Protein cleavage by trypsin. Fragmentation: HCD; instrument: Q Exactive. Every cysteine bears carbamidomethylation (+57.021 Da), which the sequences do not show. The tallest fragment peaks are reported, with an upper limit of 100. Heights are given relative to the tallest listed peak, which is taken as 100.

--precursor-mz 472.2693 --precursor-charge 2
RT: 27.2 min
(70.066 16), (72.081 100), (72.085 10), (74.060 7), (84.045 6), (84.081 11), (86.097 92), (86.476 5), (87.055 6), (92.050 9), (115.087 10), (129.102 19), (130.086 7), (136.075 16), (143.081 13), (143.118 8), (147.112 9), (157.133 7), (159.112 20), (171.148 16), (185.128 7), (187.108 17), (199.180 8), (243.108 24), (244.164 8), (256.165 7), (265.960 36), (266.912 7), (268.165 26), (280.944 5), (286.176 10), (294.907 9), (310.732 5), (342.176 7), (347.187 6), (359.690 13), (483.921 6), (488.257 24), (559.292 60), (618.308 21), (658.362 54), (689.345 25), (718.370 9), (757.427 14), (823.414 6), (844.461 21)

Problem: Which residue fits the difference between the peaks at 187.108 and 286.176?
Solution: Observed difference: 99.068. Matching residue: valine (V). Residue mass: 99.068.

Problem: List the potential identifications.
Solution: VSVVAAQNR
Chance of being right: 99%

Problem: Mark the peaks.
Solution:
488.257,y4
559.292,y5
658.362,y6
757.427,y7
844.461,y8
187.108,b2
286.176,b3
268.165,b3-H2O
159.112,a2
115.087,AA-CO internal
143.081,AA internal
243.108,QN internal
72.081,imm. V
84.045,imm. Q-NH3
87.055,imm. N

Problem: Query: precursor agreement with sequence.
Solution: The theoretical value, m/z 472.2696, yields a relative error of -0.7 ppm.

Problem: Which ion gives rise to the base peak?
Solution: m/z 72.081 is labelled imm. V, which refers to the immonium ion of valine.

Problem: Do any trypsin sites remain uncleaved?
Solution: No, none.